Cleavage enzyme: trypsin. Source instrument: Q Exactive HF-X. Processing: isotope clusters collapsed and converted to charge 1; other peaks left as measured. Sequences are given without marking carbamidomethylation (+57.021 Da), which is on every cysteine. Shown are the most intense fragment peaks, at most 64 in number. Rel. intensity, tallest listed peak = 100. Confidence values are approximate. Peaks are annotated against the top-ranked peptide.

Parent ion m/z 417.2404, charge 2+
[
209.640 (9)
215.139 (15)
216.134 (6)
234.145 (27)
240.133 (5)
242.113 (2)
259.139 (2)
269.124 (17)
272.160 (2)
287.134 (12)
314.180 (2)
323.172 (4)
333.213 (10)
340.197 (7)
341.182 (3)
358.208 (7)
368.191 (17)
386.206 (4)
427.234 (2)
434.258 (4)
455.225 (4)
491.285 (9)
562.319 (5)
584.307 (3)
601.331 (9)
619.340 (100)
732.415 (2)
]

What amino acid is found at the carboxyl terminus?
K = lysine.

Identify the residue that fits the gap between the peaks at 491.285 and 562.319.
The gap amounts to 71.034; the matching residue is alanine (A) at residue mass 71.037.

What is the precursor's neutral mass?
The calculation (m/z − 1.00728) × 2 returns 832.466 Da.

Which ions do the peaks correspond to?
234.15 → y2 +SK
333.21 → y3 +V
434.26 → y4 +T
491.29 → y5 +G
562.32 → y6 +A
619.34 → y7 +G
215.14 → b2 +TI
272.16 → b3 +G
216.13 → y2-H2O
601.33 → y7-H2O
287.13 → int GAGT

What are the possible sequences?
TIGAGTVSK
Confidence: near certain
Close rivals: none